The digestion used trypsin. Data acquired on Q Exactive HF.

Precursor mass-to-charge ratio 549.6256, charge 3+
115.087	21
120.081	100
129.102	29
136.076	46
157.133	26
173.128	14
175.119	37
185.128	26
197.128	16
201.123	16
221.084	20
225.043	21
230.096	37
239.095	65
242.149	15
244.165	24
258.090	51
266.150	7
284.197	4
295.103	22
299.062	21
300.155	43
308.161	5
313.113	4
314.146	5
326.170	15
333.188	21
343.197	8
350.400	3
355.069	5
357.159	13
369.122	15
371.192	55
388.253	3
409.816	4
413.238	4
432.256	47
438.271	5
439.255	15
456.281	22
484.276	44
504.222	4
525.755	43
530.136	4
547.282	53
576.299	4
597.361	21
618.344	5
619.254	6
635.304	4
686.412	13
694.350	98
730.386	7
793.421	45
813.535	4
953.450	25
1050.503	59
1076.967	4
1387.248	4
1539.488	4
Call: IAGELIPC[Carbamidomethyl]VFDVSAR [0.99]
Mods: carbamidomethylation on C8
Chemical formula: C73H119N19O22S
Calculated mass: 1645.8498 Da
Precursor error: +3.1 ppm
Intensity explained: 66%
Bonds covered: 12 of 14
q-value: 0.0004
Measured neutral mass: 1645.855 Da
Peak identities: 175.12 y1, 333.19 y3, 432.26 y4, 547.28 y5, 694.35 y6, 793.42 y7, 953.45 y8, 1050.50 y9, 525.76 y9^2+, 185.13 b2, 242.15 b3, 371.19 b4, 484.28 b5, 597.36 b6, 157.13 a2, 343.20 a4, 456.28 a5, 230.10 int. PC[Carbamidomethyl]-CO, 258.09 int. PC[Carbamidomethyl], 300.16 int. GEL, 357.16 int. PC[Carbamidomethyl]V, 413.24 int. GELI, 619.25 int. PC[Carbamidomethyl]VFD, 120.08 F immonium